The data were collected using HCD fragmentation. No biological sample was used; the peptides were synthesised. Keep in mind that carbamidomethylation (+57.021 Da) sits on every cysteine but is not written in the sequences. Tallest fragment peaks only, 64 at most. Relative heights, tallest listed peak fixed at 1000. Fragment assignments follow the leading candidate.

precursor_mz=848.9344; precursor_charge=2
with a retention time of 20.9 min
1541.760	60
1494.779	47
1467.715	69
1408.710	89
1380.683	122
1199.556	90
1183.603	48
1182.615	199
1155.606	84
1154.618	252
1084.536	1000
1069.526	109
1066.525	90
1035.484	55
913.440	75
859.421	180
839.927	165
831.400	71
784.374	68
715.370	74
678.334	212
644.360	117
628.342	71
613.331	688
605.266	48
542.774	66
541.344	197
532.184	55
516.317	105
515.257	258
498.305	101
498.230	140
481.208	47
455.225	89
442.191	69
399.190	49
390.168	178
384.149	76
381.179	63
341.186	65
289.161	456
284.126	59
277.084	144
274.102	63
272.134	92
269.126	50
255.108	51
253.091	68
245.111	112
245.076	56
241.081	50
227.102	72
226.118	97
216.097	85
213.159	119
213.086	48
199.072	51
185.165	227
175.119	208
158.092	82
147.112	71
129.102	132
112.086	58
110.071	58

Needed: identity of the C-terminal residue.
Residue: arginine (R).

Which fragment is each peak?
y11 at 1084.536 | b5 at 613.331 | y3 at 289.161 | y5 at 515.257 | a11 at 1154.618 | a2 at 185.165 | y13++ at 678.334 | y1 at 175.119 | b11 at 1182.615 | y9 at 859.421 | p-H2O++ at 839.927 | y5-NH3 at 498.230 | b2 at 213.159 | b10 at 1069.526 | b4 at 498.305 | PQ internal at 226.118 | y3-NH3 at 272.134 | y11-H2O at 1066.525 | y12 at 1199.556 | b13 at 1408.710 | y1-NH3 at 158.092 | y7 at 715.370 | PE internal at 227.102 | y6 at 628.342 | y11++ at 542.774 | PEG internal at 284.126 | immonium R-NH3 at 112.086 | DP internal at 213.086

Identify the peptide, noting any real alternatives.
{"LVERDPQGSSLPEGGR": "99%"}

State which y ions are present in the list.
y1, y3, y5, y6, y7, y9, y11, y12 and y13.

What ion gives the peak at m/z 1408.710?
At m/z 1408.710: b13, corresponding to the first 13 residues (LVERDPQGSSLPE), charge 1+.